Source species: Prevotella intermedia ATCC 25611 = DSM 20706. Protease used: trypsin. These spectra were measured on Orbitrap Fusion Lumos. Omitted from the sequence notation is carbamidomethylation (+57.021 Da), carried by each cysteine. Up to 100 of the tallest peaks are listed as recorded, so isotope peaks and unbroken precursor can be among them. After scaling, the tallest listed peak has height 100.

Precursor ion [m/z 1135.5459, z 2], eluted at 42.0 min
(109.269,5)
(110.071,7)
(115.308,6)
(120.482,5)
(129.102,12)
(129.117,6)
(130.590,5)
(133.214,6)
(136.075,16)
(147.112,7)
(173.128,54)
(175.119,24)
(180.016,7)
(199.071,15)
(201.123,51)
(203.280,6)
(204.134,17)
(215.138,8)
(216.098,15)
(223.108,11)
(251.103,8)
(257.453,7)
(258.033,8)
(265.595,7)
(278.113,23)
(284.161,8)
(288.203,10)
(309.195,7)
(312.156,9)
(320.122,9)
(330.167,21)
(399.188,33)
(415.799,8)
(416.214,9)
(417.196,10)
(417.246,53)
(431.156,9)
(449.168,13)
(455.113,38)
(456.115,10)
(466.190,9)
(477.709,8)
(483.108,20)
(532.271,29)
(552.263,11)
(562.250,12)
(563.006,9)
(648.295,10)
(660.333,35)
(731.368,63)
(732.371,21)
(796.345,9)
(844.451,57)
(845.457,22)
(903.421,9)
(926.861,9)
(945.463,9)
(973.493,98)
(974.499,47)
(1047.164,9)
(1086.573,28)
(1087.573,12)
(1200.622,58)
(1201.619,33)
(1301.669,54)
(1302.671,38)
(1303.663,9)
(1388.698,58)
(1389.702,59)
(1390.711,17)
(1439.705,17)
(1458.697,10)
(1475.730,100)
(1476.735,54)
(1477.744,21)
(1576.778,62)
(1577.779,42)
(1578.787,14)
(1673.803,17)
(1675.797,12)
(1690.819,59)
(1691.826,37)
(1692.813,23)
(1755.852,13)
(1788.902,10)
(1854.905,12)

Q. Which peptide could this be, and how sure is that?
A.
* SIESYNTSSTNIELAQDELR (secure)

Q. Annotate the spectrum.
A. immonium Y 136.075; a2 173.128; y1 175.119; b2 201.123; internal NT 216.098; internal SY-CO 223.108; internal SY 251.103; internal YN 278.113; y2 288.203; b3-H2O 312.156; b3 330.167; b4-H2O 399.188; internal STNI 416.214; b4 417.196; y3 417.246; internal SYNT 466.190; y4 532.271; b5-H2O 562.250; y5 660.333; y6 731.368; y6 iso1 732.371; y7 844.451; y7 iso1 845.457; y8 973.493; y8 iso1 974.499; y9 1086.573; y9 iso1 1087.573; y10 1200.622; y10 iso1 1201.619; y11 1301.669; y11 iso1 1302.671; y11 iso2 1303.663; y12 1388.698; y12 iso1 1389.702; y12 iso2 1390.711; y13-NH3 1458.697; y13 1475.730; y13 iso1 1476.735; y13 iso2 1477.744; y14 1576.778; y14 iso1 1577.779; y14 iso2 1578.787; y15-NH3 1673.803; y15 1690.819; y15 iso1 1691.826

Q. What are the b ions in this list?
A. b2, b3 and b4.

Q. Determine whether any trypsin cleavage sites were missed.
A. No site was missed.

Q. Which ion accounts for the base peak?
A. m/z 1475.730 is due to y13, that is, the last 13 residues (SSTNIELAQDELR), charge 1+.

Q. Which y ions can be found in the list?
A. y1, y2, y3, y4, y5, y6, y7, y8, y9, y10, y11, y12, y13, y14 and y15.